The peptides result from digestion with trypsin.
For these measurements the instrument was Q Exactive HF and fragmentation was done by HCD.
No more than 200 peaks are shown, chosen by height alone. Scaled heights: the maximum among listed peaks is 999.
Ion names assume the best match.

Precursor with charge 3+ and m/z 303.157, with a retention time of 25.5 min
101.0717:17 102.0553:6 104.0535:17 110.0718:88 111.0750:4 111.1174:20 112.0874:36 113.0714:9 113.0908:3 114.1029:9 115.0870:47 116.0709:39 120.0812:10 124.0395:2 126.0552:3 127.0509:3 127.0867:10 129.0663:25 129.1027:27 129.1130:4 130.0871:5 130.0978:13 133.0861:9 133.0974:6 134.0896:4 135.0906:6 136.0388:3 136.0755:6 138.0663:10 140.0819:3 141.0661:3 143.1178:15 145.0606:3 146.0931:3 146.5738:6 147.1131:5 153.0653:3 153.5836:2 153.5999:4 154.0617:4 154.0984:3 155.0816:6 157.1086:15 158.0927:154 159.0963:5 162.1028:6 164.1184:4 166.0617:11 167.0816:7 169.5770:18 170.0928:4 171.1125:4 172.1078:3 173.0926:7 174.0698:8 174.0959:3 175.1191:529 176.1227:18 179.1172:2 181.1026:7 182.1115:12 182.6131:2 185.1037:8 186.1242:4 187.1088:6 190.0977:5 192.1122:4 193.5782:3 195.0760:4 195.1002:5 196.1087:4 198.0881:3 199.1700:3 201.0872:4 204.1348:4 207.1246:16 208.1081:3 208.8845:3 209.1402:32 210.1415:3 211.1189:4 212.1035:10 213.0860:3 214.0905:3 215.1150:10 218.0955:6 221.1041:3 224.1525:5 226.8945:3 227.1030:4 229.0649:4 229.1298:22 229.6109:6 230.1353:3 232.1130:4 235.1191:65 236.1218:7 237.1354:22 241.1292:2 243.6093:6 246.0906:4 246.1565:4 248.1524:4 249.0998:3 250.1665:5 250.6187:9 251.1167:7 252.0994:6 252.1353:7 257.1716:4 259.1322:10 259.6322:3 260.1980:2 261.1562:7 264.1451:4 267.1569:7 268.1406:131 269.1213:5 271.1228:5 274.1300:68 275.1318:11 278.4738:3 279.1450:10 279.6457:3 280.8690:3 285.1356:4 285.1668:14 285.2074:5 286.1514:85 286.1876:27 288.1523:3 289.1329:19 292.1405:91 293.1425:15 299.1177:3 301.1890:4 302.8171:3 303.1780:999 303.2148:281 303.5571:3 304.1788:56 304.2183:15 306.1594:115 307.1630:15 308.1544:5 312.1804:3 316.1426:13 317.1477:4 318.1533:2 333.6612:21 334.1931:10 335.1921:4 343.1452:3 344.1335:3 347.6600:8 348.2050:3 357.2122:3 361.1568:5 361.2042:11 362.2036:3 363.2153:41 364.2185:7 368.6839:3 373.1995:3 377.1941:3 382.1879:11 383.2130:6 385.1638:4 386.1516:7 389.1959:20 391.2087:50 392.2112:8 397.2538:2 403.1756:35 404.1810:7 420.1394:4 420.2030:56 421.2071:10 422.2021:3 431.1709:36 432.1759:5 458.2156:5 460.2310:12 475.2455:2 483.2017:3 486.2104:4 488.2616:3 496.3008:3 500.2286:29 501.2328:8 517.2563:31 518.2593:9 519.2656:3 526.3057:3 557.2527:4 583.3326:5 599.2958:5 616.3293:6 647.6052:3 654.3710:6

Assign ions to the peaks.
175.1191 y1, 158.0927 y1-NH3, 306.1594 y2, 292.1405 b3, 110.0718 imm H, 274.1300 b3-H2O, 235.1191 internal PH, 420.2030 y3, 391.2087 b4, 363.2153 a4, 112.0874 imm R-NH3, 403.1756 y3-NH3, 209.1402 internal HV-CO, 517.2563 y4, 500.2286 y4-NH3, 237.1354 internal HV, 289.1329 y2-NH3, 176.1227 y1 isotope, 104.0535 imm M, 207.1246 internal PH-CO, 307.1630 y2 isotope, 293.1425 b3 isotope, 157.1086 y1-H2O, 275.1318 b3-H2O isotope, 127.0867 a2, 212.1035 internal PN, 259.1322 y4++, 421.2071 y3 isotope, 518.2593 y4 isotope, 250.6187 y4-NH3++, 392.2112 b4 isotope, 501.2328 y4-NH3 isotope, 404.1810 y3-NH3 isotope, 236.1218 internal PH isotope, 364.2185 a4 isotope, 155.0816 b2, 146.5738 b3++, 218.0955 internal NM-CO, 616.3293 y5, 599.2958 y5-NH3, 159.0963 y1-NH3 isotope, 196.1087 b4++, 111.0750 imm H isotope, 246.0906 internal NM, 129.1130 imm R, 264.1451 a3, 519.2656 y4 2nd isotope, 343.1452 internal PNM, 377.1941 y6++, 373.1995 b4-H2O, 259.6322 y4++ isotope, 488.2616 b5, 368.6839 y6-NH3++, 210.1415 internal HV-CO isotope, 113.0908 imm R-NH3 isotope, 153.5836 y2++

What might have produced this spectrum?
GPHVPNMR (confidence 99%)

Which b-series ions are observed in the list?
b2, b3, b4 and b5.